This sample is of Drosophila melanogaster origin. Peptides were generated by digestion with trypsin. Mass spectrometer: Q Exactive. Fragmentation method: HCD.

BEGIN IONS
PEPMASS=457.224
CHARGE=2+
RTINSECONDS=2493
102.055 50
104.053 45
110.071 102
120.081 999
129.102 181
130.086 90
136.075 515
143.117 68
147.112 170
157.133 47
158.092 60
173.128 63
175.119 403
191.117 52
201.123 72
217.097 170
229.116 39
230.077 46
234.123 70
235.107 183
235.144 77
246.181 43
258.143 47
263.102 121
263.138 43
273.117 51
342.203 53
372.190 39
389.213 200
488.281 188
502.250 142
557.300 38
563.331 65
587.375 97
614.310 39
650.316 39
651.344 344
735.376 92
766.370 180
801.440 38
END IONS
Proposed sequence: FDYVVDR
How sure: confident, 99%
Chemical formula: C42H60N10O13; Calculated monoisotopic mass: 912.4341 Da; Intensity explained: 63%; Cleavages seen: 5 of 6
Ions assigned: [(120.08, "imm(F)"), (136.08, "imm(Y)"), (175.12, "y1"), (651.34, "y5"), (389.21, "y3"), (488.28, "y4"), (235.11, "a2"), (766.37, "y6"), (263.10, "b2"), (235.14, "YV-CO internal"), (158.09, "y1-NH3"), (273.12, "y2-NH3"), (263.14, "YV internal"), (372.19, "y3-NH3")]